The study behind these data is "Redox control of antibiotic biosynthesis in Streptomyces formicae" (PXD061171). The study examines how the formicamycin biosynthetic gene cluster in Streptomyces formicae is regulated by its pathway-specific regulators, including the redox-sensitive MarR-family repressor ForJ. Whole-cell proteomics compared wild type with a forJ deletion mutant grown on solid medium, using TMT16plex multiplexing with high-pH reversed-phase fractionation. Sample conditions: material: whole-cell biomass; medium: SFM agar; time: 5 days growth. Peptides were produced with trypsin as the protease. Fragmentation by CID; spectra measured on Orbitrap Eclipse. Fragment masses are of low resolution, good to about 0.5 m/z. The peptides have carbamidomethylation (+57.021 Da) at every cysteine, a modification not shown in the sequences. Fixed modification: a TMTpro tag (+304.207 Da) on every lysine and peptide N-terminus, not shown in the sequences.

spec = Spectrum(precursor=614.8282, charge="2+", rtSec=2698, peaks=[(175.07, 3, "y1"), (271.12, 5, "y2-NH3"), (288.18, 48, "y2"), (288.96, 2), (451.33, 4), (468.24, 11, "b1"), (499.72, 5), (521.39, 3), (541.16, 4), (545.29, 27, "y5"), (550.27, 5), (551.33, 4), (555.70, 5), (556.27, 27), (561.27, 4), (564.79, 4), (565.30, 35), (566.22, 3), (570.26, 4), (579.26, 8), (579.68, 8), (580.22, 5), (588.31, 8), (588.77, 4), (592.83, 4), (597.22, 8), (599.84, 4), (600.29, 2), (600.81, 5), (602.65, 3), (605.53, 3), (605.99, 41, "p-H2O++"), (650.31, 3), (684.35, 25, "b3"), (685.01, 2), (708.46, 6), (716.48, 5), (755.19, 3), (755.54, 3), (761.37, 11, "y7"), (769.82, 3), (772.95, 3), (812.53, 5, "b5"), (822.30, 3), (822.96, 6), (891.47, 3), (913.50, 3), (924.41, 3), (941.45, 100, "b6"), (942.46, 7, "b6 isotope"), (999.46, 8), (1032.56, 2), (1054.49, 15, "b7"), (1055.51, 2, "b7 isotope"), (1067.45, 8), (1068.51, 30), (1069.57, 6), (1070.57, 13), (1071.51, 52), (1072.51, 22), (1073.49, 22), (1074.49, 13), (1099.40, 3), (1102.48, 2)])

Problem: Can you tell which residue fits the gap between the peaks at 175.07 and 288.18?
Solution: A gap of 113.11 fits leucine or isoleucine (L/I), residue mass 113.08.

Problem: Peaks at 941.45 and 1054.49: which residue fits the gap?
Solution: The match is leucine or isoleucine (L/I): gap 113.04, residue mass 113.08.

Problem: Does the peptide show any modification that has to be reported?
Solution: None to report.

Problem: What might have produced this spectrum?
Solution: YSEAGEIR
Posterior probability: 0.99
Next best: n/a

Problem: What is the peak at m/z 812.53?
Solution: m/z 812.53 represents b5, namely the first 5 residues (YSEAG), charge 1+.

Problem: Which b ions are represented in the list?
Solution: b1, b3, b5, b6 and b7.